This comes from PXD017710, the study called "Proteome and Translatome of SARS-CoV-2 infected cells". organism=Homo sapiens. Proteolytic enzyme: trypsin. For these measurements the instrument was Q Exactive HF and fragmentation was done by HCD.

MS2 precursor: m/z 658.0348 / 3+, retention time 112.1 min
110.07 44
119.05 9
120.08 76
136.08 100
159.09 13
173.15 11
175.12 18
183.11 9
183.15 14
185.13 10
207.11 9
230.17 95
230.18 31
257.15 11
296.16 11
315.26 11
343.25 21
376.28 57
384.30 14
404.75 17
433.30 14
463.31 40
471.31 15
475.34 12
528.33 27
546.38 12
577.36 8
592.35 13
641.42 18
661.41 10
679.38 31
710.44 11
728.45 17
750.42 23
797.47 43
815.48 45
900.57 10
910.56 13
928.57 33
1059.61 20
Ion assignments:
y1 376.28
y2 463.31
y3 592.35
y4 679.38
y5 750.42
b1 343.25
b2 471.31
b3 528.33
b4 641.42
b5 728.45
b6 815.48
b7 928.57
b8 1059.61
b5-H2O 710.44
b6-H2O 797.47
b7-H2O 910.56
a1 315.26
a7 900.57
immonium Y 136.08
intact tag 230.17
Match: (+229.16)-LQGLSSLMYASESK(+229.16) (prob. 99%)
PTMs: a TMT 6/10/11-plex tag on the N-terminus and a TMT 6/10/11-plex tag on K14; Calculated monoisotopic mass: 1971.0753 Da; Mass error: +3.7 ppm; Intensity explained: 64%; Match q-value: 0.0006; Protein: Tetratricopeptide repeat protein 39C (TTC39C, Q8N584); Residues: 251-264; Neutral mass: 1971.083 Da; Order taken from the database: none